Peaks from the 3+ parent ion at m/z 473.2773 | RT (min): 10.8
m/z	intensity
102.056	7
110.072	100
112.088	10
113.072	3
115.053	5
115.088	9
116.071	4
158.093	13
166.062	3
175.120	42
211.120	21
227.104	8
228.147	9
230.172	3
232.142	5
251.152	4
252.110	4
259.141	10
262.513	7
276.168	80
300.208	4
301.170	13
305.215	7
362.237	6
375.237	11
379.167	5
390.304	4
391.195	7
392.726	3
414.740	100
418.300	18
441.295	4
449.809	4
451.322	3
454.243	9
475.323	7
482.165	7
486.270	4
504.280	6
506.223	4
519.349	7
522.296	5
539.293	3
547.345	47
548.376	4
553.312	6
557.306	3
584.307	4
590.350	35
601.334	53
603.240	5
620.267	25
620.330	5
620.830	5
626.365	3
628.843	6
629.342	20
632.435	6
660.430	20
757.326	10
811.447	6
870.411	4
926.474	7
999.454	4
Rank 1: (tmtpro)-GLDARPEVTR (confidence 99%)
Chemical formula: C54[13C]7H105N17[15N]2O19 | Monoisotopic mass: 1416.8010 Da | Precursor mass error: +6.4 ppm | Intensity explained: 52% | Cleavages seen: 8 of 9 | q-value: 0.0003 | Protein: Cadherin-1 (Cdh1, P09803) | Species: Mus musculus
Assignments:
102.06 immonium E
112.09 immonium R-NH3
158.09 y1-NH3
175.12 y1
227.10 int PE
228.15 int AR
259.14 y2-NH3
276.17 y2
301.17 y5^2
305.22 intact tag
362.24 b1
375.24 y3
414.74 y7^2
454.24 int ARPE
475.32 b2
486.27 y4-H2O
504.28 y4
522.30 b7^2
584.31 y5-NH3
590.35 b3
601.33 y5
811.45 y7-NH3
926.47 y8-NH3

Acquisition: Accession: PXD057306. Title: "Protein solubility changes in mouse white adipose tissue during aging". Sample source (organism): Mus musculus. The digest was prepared with trypsin. Spectra were acquired by HCD fragmentation; the instrument was Q Exactive HF.